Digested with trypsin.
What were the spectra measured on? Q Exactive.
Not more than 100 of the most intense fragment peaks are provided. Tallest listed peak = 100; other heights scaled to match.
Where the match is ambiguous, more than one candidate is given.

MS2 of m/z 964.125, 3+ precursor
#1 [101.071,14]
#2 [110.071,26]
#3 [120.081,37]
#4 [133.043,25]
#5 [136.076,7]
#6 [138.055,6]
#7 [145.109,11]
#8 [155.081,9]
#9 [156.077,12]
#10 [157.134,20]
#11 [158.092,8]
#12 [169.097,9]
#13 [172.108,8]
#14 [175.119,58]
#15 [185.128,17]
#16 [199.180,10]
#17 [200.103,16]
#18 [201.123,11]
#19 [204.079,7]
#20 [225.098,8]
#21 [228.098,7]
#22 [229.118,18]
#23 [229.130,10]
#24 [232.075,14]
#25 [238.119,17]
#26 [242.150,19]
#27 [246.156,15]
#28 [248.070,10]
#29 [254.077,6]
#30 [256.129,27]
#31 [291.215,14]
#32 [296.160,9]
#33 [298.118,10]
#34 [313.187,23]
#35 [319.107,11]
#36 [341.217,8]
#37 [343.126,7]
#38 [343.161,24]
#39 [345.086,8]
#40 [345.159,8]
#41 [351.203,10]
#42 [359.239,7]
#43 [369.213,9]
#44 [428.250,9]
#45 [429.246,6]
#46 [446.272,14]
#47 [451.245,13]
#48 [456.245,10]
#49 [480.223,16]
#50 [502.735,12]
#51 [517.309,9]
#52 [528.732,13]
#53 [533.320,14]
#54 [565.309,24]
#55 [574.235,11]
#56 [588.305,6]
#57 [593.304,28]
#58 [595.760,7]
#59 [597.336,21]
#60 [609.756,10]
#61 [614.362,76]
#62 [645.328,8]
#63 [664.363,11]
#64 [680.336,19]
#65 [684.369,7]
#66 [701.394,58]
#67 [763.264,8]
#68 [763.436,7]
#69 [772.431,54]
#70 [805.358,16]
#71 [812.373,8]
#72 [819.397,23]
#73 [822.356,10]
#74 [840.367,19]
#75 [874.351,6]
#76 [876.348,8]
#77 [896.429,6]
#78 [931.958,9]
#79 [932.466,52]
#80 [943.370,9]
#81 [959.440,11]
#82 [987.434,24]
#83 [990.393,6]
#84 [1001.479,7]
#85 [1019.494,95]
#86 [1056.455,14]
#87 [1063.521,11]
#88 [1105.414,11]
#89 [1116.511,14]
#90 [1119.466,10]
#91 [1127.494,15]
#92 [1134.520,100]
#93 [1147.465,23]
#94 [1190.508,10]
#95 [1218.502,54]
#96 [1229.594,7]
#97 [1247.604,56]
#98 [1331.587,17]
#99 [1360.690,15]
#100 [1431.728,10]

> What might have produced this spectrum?
LDNLHSC[Carbamidomethyl]FC[Carbamidomethyl]ALQALIDSC[Carbamidomethyl]ASPASLAR - firm

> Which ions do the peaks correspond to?
y11: 1134.52
y10: 1019.49
y6: 614.36
y1: 175.12
y7: 701.39
y12: 1247.60
y8: 772.43
b10: 1218.50
y9: 932.47
Imm-F: 120.08
b5: 593.30
internal-ASP: 256.13
Imm-H: 110.07
Imm-C(cam): 133.04
b8: 987.43
a5: 565.31
b3: 343.16
internal-ALQ: 313.19
b9: 1147.47
y6-17: 597.34
internal-AL-28: 157.13
internal-LQ: 242.15
b7: 840.37
b6: 680.34
b2: 229.12
b11: 1331.59
internal-ASP-18: 238.12
internal-AL: 185.13
internal-DNLH: 480.22
internal-QA: 200.10
y2: 246.16
y13: 1360.69
y11-18: 1116.51
Imm-Q: 101.07
y4: 446.27
internal-C[Carbamidomethyl]A: 232.08
a2: 201.12
b9(2+): 574.24
internal-SC[Carbamidomethyl]A: 319.11
a8: 959.44
y7(2+): 351.20
internal-SC[Carbamidomethyl]: 248.07
b7-18: 822.36
y14: 1431.73
a10: 1190.51
a9: 1119.47
b4: 456.25
y2-17: 229.13
b10(2+): 609.76
internal-PA: 169.10
internal-PASL: 369.21
a4: 428.25
y5: 517.31
internal-HS: 225.10
internal-C[Carbamidomethyl]AL: 345.16
y1-17: 158.09
internal-QA-28: 172.11
a7: 812.37
y12-18: 1229.59
y7-17: 684.37
y10-18: 1001.48
internal-C[Carbamidomethyl]A-28: 204.08
y3: 359.24
y4-17: 429.25

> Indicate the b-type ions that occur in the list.
b2, b3, b4, b5, b6, b7, b8, b9, b10 and b11.

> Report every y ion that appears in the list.
y1, y2, y3, y4, y5, y6, y7, y8, y9, y10, y11, y12, y13 and y14.

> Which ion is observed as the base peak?
Peak at m/z 1134.520, assigned y11: the last 11 residues (DSCASPASLAR), charge 1+.